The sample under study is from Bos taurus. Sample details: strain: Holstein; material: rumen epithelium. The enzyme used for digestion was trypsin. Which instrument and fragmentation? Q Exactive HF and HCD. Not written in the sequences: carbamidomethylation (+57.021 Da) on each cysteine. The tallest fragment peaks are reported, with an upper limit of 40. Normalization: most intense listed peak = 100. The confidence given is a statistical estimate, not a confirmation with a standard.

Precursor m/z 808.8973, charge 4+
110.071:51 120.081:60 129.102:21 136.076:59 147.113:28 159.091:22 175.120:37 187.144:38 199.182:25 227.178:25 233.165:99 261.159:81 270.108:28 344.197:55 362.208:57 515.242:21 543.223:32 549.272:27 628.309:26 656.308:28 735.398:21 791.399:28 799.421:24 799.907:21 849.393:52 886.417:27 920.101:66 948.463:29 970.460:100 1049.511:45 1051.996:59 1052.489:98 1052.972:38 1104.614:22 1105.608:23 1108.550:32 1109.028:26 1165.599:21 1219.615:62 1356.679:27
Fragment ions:
  110.071 imm H
  120.081 imm F
  136.076 imm Y
  175.120 y1
  233.165 a2
  261.159 b2
  344.197 b3-H2O
  362.208 b3
  799.421 b14 2+
  849.393 y7
  886.417 y15 2+
  948.463 y8
  970.460 y17 2+
  1049.511 y9
  1051.996 y18 2+
  1052.489 y18 2+ iso1
  1108.550 y19 2+
  1219.615 y11
  1356.679 y12
Proposed sequence: IFTLPGNCLIYPAHDYHGLTVSTVEEER as its M+1 isotope, probability 0.45; or IFTLPGN(+0.98)CLIYPAHDYHGLTVSTVEEER, probability 0.35; or none of these, probability 0.20
A deamidated peptide is hard to tell from a heavier isotope of the unmodified one.